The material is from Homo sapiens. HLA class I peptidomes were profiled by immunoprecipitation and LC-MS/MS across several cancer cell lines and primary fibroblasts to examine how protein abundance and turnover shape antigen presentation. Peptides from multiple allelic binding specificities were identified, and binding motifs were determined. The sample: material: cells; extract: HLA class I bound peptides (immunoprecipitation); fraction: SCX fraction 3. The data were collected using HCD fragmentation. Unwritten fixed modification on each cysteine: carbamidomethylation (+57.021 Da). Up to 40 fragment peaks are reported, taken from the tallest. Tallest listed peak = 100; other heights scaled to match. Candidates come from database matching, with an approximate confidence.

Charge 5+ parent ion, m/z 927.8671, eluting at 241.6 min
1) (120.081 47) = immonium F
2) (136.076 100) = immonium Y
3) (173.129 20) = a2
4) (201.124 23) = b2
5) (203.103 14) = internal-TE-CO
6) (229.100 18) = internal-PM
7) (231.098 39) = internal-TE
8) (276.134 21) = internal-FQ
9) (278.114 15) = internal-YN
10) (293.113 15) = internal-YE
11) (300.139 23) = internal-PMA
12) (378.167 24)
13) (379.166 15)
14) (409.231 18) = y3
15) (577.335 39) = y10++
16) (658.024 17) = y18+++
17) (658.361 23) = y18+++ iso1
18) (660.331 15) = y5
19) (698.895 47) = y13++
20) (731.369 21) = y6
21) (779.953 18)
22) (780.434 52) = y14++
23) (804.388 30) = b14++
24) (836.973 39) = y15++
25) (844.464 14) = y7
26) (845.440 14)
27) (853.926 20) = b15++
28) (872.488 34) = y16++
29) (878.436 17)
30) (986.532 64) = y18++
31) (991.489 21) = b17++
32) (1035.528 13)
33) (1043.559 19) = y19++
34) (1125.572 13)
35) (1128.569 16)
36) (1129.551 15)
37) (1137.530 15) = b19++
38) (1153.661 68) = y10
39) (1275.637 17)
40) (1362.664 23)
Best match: VTEGGEPYRLYNLDVFQYELYNPMALYGSVPVLLAHNPHR
Estimated confidence: 0.90
Modifications: none | Formula: C214H316N54O60S | Calculated mass: 4634.3057 Da | Precursor mass error: -1.4 ppm | Matched intensity: 83% | Protein: Neutral alpha-glucosidase AB (GANAB, Q14697) | Species: Homo sapiens | Residues whose order the peaks leave open: V1-T2, E3-D14, F16-Q17, Y18-E19, L20-Y21, P23-M24, G28-V30, P31-L33, H36-N37, P38-R40